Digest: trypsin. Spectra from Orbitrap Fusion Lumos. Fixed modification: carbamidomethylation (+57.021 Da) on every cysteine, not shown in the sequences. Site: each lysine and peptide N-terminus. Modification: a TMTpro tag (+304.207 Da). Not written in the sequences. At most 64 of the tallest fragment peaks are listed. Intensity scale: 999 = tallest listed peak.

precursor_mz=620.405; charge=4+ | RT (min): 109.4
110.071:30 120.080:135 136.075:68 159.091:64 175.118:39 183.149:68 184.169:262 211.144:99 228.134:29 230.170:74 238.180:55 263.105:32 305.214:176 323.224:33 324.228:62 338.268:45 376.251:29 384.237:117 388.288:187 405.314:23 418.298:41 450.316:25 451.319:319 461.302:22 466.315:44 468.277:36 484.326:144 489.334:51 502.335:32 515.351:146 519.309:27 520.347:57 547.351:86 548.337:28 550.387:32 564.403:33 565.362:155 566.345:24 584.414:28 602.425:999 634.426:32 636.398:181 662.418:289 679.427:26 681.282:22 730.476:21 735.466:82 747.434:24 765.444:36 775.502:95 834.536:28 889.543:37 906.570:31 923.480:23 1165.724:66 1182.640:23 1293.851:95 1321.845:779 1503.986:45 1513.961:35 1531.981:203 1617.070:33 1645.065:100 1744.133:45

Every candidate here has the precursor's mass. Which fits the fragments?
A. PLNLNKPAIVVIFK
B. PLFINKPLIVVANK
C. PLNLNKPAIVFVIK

B: PLFINKPLIVVANK. Match counts for b and y ions: 2 for A, 13 for B and 3 for C.

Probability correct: 99%
Fragment ions: F immonium = 120.08; internal PL-CO = 183.15; internal PL = 211.14; internal IN = 228.13; whole tag = 305.21; internal PLI = 324.23; y1 = 451.32; b2 = 515.35; y2-H2O = 547.35; y2-NH3 = 548.34; y2 = 565.36; a3 = 634.43; y3 = 636.40; b3 = 662.42; y4 = 735.47; b4 = 775.50; y5 = 834.54; b5 = 889.54; a6 = 1293.85; b6 = 1321.85; a8 = 1503.99; b8-H2O = 1513.96; b8 = 1531.98; a9 = 1617.07; b9 = 1645.07; b10 = 1744.13